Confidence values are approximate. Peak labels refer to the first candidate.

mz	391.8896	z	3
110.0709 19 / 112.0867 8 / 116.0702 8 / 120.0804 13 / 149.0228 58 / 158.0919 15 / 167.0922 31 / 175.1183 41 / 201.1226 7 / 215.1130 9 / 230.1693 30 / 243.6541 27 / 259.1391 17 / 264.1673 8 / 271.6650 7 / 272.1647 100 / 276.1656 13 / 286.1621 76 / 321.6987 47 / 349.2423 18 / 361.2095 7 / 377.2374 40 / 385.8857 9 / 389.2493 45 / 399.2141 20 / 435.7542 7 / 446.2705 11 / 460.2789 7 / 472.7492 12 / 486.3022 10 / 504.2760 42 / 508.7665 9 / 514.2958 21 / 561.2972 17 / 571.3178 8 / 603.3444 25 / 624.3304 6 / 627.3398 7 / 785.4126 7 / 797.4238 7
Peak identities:
110.0709 imm(H)
112.0867 imm(R-NH3)
120.0804 imm(F)
158.0919 y1-NH3
175.1183 y1
230.1693 tag ion
259.1391 y2-NH3
276.1656 y2
286.1621 b2++
349.2423 a1
377.2374 b1
385.8857 precursor-H2O+++
389.2493 y3
399.2141 y6++
504.2760 y4
571.3178 b2
603.3444 y5
785.4126 b4
797.4238 y6
Best candidate: (tmt)-FH(cam)VDLTR
Reliability: good, 90%
Modified residues: a TMT 6/10/11-plex tag on the N-terminus and carbamidomethylation on H2
Precursor mass error: -3.0 ppm
Share of listed intensity explained: 52%
Bonds covered: 6 of 6
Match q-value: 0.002
Source protein: Glucoamylase (CTHT_0002240, G0RZA2)
Organism: Chaetomium thermophilum

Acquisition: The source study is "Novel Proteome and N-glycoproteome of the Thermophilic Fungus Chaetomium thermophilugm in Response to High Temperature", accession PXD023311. The sample was sourced from Thermochaetoides thermophila. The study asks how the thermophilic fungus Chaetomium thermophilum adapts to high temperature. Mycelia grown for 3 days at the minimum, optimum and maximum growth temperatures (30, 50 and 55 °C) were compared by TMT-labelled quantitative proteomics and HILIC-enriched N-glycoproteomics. Sample conditions: strain: CGMCC 3.17990; material: mycelium; medium: CCM medium; time: 3 days growth; temperature: 30, 50 and 55 °C mixed in one TMT set; fraction: 14. The protease here was trypsin. Spectra were acquired by HCD fragmentation; the instrument was Q Exactive Plus.